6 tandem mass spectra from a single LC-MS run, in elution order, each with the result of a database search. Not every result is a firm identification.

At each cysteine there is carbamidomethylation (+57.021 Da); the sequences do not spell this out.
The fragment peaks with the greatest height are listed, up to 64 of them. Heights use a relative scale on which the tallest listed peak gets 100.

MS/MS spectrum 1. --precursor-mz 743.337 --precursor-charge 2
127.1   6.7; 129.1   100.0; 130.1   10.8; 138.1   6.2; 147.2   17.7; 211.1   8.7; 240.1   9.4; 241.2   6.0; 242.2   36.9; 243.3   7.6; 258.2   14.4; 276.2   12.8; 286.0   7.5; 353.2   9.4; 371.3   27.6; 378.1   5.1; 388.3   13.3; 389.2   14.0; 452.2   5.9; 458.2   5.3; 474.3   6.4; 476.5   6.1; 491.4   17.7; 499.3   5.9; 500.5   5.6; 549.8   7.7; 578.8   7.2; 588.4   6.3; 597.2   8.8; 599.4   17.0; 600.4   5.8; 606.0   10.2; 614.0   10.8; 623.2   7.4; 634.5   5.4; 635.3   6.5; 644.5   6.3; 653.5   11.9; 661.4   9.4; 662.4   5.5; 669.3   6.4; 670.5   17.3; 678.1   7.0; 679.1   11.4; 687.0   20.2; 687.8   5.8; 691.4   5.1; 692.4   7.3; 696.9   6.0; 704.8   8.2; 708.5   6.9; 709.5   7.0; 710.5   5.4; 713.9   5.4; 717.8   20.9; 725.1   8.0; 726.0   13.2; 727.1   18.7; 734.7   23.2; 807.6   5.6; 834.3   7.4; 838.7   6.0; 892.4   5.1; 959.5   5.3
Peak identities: none
Candidate: none found

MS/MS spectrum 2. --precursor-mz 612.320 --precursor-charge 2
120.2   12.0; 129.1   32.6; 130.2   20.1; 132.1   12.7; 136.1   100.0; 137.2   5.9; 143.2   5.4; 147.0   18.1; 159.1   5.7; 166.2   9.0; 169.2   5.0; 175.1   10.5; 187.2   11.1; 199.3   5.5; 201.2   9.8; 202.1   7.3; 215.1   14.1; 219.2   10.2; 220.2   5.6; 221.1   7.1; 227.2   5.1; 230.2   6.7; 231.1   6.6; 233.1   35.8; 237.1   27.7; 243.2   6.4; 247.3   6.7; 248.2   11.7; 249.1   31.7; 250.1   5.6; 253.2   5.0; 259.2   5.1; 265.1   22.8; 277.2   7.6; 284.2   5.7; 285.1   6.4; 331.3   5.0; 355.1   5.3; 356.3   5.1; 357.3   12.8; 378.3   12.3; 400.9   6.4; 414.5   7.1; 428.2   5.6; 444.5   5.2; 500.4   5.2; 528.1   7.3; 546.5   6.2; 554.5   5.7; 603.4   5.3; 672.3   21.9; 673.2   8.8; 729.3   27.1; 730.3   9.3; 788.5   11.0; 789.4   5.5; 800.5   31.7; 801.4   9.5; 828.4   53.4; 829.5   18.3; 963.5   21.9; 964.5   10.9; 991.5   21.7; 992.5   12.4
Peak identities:
136.1	imm(Y)
175.1	y1
215.1	b2-H2O
233.1	b2
331.3	y2
428.2	y3-NH3
603.4	parent-H2O++
672.3	y6
673.2	y6 isotope
729.3	y7
730.3	y7 isotope
828.4	y8
829.5	y8 isotope
991.5	y9
992.5	y9 isotope
Candidate: MTYVGVGANRR, probability 99%

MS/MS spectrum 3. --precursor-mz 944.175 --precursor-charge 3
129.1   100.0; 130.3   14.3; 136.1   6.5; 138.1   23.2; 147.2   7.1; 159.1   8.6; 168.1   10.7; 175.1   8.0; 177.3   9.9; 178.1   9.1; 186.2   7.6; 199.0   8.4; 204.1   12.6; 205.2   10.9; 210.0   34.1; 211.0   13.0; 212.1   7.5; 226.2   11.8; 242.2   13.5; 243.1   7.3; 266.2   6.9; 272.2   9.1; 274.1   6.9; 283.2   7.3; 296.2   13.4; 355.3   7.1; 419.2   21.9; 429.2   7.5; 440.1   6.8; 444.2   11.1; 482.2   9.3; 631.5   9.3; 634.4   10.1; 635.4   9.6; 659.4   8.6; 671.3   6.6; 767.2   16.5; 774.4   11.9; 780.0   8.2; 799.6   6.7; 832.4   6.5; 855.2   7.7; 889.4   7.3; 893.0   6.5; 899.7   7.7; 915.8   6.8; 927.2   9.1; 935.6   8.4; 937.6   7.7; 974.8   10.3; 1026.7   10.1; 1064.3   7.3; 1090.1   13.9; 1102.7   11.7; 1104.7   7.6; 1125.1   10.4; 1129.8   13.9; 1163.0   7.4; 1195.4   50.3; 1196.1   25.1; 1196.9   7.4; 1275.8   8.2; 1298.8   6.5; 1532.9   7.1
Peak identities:
175.1	y1
210.0	y3++
272.2	y2
296.2	b3-H2O
419.2	y3
631.5	y5
767.2	y13++
889.4	y7
1195.4	y21++
1275.8	y11
1298.8	b12
1532.9	y13
Candidate: LSLKPTLTEESVKESAEVEEIVFPR, probability 90%

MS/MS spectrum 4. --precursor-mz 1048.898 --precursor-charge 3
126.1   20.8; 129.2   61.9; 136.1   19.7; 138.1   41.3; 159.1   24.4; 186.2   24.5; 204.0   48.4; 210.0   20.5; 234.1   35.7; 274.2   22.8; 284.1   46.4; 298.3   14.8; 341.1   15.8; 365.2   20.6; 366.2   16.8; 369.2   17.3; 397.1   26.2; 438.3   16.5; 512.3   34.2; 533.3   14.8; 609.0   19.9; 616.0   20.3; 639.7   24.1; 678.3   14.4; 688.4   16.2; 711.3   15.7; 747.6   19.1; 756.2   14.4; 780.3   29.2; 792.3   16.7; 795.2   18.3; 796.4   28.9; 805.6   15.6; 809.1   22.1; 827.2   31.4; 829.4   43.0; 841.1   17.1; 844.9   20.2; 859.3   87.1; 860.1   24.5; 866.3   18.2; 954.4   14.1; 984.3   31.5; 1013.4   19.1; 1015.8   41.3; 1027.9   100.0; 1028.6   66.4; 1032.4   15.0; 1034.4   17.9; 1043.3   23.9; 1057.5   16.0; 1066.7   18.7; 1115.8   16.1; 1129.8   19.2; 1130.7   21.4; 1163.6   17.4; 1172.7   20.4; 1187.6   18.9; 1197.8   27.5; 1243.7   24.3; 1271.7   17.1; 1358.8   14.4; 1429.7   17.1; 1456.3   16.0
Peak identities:
129.2	y1-H2O
234.1	y2
365.2	y3
512.3	y4
616.0	y10++
711.3	b18+++
805.6	y20+++
859.3	b14++
984.3	b8
1015.8	b17++
1129.8	y19++
1187.6	b20++
1243.7	b21++
1456.3	b24++
Candidate: TIVRFNRPFLM(ox)IIVPTDTQNIFFMSK, probability 90%

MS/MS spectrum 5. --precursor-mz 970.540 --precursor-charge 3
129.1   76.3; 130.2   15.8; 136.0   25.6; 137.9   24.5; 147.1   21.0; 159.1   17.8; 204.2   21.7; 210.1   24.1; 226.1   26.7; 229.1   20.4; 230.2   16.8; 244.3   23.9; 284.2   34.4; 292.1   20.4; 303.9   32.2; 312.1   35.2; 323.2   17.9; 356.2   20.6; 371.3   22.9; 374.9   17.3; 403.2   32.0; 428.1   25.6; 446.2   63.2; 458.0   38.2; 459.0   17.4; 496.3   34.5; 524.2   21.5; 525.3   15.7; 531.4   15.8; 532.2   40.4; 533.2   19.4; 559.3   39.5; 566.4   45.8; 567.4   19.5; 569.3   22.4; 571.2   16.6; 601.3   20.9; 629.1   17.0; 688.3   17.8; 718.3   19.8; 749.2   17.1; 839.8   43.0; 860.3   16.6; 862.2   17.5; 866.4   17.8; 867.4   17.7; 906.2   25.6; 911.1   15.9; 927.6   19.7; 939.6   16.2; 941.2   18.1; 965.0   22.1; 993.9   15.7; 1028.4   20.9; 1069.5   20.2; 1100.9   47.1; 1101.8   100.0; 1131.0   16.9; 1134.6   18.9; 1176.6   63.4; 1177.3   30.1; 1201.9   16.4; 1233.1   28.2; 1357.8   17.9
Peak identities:
129.1	y1-H2O
147.1	y1
159.1	imm(W)
428.1	b4-H2O
446.2	b4
559.3	b5
601.3	y10++
718.3	y6
1176.6	y21++
1201.9	y10
1233.1	y22++
1357.8	y12
Candidate: STKEIPDEISILLLGVAHFKGQWVTK, probability 90%

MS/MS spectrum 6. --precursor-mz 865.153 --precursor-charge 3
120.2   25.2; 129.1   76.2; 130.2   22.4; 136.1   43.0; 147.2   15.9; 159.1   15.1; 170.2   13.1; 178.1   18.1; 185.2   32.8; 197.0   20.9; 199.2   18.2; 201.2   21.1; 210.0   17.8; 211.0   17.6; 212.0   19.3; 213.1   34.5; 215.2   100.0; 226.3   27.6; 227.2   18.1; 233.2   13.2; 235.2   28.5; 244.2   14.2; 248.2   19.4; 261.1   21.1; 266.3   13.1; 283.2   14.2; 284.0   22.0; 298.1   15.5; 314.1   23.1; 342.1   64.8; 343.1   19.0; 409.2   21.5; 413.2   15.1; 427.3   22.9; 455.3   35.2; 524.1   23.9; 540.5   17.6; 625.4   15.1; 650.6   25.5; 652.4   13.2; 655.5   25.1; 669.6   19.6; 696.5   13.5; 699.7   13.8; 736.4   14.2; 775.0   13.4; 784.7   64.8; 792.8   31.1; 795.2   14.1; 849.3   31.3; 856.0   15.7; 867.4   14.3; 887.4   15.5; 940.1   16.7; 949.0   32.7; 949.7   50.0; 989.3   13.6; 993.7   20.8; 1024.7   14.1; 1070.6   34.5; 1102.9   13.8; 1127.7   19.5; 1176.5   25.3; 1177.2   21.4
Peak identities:
120.2	imm(F)
129.1	y1-H2O
147.2	y1
159.1	imm(W)
215.2	a2
248.2	y2
427.3	a4
455.3	b4
736.4	y13++
784.7	y21+++
792.8	y14++
849.3	y15++
949.0	y17++
993.7	y8
1070.6	y19++
1127.7	y20++
1176.5	y21++
Candidate: EIPDEISILLLGVAHFKGQWVTK, probability 99%

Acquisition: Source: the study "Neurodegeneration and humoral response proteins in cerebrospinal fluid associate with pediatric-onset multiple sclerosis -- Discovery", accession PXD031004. The origin of the sample is Homo sapiens. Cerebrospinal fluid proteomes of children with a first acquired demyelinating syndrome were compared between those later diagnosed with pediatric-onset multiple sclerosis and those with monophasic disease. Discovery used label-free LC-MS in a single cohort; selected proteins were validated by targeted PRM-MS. Sample details: material: cerebrospinal fluid; time: first demyelinating attack. The proteins underwent trypsin digestion. Acquisition instrument: Orbitrap Fusion. MS2 resolution: low (0.5 m/z tolerance).